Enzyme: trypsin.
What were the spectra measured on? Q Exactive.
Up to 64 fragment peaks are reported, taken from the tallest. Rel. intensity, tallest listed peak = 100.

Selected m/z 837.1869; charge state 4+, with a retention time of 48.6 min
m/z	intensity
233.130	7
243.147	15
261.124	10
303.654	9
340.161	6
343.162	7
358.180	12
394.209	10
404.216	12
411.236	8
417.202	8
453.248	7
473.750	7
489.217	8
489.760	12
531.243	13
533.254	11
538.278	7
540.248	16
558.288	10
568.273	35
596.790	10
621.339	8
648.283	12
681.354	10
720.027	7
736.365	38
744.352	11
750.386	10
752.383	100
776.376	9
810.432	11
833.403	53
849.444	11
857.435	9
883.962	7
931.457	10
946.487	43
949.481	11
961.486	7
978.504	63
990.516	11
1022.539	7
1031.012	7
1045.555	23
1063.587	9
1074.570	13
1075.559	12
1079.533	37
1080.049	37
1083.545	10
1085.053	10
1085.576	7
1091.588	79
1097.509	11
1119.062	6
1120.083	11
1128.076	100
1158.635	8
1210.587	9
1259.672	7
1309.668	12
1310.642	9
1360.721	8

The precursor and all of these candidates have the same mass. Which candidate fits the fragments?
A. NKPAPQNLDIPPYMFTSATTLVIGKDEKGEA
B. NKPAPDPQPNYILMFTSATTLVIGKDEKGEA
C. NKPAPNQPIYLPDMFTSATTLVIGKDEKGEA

The peptide is NKPAPQNLDIPPYMFTSATTLVIGKDEKGEA (A). Ion types: b and y; matched: 26 for A, 17 for B and 18 for C.

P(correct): 0.99
Assigned peaks:
404.22,y(4)
533.25,y(5) +E
648.28,y(6) +D
776.38,y(7) +K
833.40,y(8) +G
417.20,y(8)^2+
946.49,y(9) +I
473.75,y(9)^2+
1045.56,y(10) +V
1158.64,y(11) +L
1259.67,y(12) +T
1360.72,y(13) +T
810.43,y(16)^2+ +TSA
883.96,y(17)^2+ +F
949.48,y(18)^2+ +M
1031.01,y(19)^2+ +Y
1079.53,y(20)^2+ +P
720.03,y(20)^3+
1128.08,y(21)^2+ +P
752.38,y(21)^3+
243.15,b(2) +NK
411.24,b(4) +PA
750.39,b(7) +PQN
978.50,b(9) +LD
489.76,b(9)^2+
1091.59,b(10) +I
621.34,y(12)-H2O^2+
1119.06,y(21)-H2O^2+
394.21,b(4)-NH3
961.49,b(9)-NH3
1074.57,b(10)-NH3
1063.59,a(10)
233.13,int PY-CO
261.12,int PY
340.16,int PQN
343.16,int NLD
453.25,int PQNL
489.22,int PPYM
568.27,int PQNLD
681.35,int PQNLDI